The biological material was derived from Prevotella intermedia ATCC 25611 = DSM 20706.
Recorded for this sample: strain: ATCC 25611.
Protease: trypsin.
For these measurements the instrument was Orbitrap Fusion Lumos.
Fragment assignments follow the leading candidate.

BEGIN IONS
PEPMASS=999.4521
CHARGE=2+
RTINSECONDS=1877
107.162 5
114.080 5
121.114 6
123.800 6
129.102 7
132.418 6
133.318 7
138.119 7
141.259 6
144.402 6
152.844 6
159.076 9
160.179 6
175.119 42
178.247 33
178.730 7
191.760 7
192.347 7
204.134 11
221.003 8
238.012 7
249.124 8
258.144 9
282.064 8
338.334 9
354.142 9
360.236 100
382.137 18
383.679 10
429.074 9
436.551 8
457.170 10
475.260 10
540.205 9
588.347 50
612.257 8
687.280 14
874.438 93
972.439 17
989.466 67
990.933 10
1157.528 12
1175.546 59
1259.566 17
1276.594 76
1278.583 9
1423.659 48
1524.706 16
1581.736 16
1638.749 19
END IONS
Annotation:
175.119  y1+ +R
360.236  y3+ +GK
475.260  y4+ +N[+0.9840]
588.347  y5+ +L
874.438  y8+ +GND
989.466  y9+ +D
1175.546  y10+ +W
1276.594  y11+ +T
1423.659  y12+ +F
1524.706  y13+ +T
1581.736  y14+ +G
1638.749  y15+ +G
159.076  b2+ +GT
972.439  y9-NH3+
1157.528  y10-H2O+
1259.566  y11-NH3+
457.170  b6-NH3+
990.933  p-NH3++
249.124  int(TF)
Leading candidate: GTSNGGTFTWDGNDLN[+0.9840]GKR (99%)
PTMs: deamidation on N16
Formula: C83H124N26O32
Precursor error: +1.1 ppm
Share of listed intensity explained: 71%
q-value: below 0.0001
Precursor neutral mass: 1996.890 Da
Stretches of unproven order: G1-T2, S3-N4, G12-D14, G17-K18